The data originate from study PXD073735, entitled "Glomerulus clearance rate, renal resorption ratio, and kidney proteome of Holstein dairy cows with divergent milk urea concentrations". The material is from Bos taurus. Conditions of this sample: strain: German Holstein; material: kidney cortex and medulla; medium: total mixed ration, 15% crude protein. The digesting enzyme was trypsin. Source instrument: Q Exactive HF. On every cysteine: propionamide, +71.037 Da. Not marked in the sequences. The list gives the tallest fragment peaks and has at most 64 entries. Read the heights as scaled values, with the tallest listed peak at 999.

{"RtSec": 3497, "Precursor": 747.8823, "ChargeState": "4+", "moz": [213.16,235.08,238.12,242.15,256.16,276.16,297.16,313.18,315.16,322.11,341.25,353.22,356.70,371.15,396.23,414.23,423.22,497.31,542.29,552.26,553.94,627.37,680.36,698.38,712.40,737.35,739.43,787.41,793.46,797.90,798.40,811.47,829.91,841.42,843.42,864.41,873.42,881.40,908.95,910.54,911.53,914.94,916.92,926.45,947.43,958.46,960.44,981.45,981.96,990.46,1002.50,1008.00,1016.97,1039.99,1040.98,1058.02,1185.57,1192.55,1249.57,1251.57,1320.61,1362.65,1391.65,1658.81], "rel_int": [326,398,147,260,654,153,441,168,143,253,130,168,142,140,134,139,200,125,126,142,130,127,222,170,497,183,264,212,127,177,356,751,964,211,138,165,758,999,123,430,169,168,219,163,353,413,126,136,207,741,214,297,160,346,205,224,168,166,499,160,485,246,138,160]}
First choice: IAALQSAGVVVSM[Oxidation]SPAQLGTTM[Oxidation]YKEFEK
Certainty: 0.99
Modifications: oxidation on M13 and oxidation on M22 | Elemental formula: C131H214N32O43S2 | Monoisotopic mass: 2987.4984 Da | Error: +0.6 ppm | Backbone bonds with an ion: 15 of 27 | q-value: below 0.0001 | Source protein: Succinate--CoA ligase [ADP/GDP-forming] subunit alpha, mitochondrial (SUCLG1, Q58DR8) | Residues: 315-342 | Organism: Bos taurus | Order taken from the database: I1-A3, L4-Q5, S6-G8, V11-M13, P15-Q17, K24-E25, E27-K28
Marked peaks: 276.16 (y(2)), 423.22 (y(3)), 680.36 (y(5)), 843.42 (y(6)), 990.46 (y(7)), 1192.55 (y(9)), 1249.57 (y(10)), 1362.65 (y(11)), 1658.81 (y(14)), 829.91 (y(14)²⁺), 873.42 (y(15)²⁺), 1039.99 (y(18)²⁺), 256.16 (b(3)), 497.31 (b(5)), 712.40 (b(8)), 811.47 (b(9)), 910.54 (b(10)), 1185.57 (y(10)-CH4SO), 737.35 (y(12)-NH3²⁺), 797.90 (y(14)-CH4SO²⁺), 841.42 (y(15)-CH4SO²⁺), 864.41 (y(15)-H2O²⁺), 981.45 (y(17)-H2O²⁺), 981.96 (y(17)-NH3²⁺), 1008.00 (y(18)-CH4SO²⁺), 793.46 (b(9)-H2O), 235.08 (int SM[Oxidation]), 242.15 (int LQ), 297.16 (int PAQ), 313.18 (int ALQ), 315.16 (int SAGV), 322.11 (int SM[Oxidation]S)